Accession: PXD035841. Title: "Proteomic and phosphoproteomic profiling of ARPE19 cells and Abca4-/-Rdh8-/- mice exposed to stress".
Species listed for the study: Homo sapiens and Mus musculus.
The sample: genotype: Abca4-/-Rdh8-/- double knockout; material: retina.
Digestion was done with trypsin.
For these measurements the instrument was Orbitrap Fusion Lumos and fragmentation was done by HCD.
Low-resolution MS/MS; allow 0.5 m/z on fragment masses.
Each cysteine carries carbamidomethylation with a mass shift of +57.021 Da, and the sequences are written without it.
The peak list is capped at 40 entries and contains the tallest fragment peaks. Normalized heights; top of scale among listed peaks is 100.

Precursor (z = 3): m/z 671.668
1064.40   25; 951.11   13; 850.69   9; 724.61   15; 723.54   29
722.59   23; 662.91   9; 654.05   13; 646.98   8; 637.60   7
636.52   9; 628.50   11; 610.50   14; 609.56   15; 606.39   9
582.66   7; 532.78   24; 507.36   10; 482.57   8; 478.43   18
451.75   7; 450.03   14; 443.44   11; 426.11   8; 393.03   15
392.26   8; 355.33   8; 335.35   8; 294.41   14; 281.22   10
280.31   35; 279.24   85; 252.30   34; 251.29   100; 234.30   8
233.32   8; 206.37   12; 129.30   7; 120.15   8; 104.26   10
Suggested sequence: KEEDGSSSTEIQLMAIFK
Probability correct: 99%
PTMs: none
Share of listed intensity explained: 20%
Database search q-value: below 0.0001
Source protein: Interphotoreceptor matrix proteoglycan 1 (Impg1, Q8R1W8)
Protein's organism: Mus musculus
Precursor neutral mass: 2011.982 Da
Order taken from the database: K1-E10, A15-I16, F17-K18
Marked peaks: 104.26 immonium M, 120.15 immonium F, 129.30 y(1)-H2O, 294.41 y(2), 426.11 y(7)^2, 478.43 y(4), 482.57 y(8)^2, 582.66 b(11)^2, 609.56 y(5), 628.50 b(6)-H2O, 722.59 y(6), 850.69 y(7)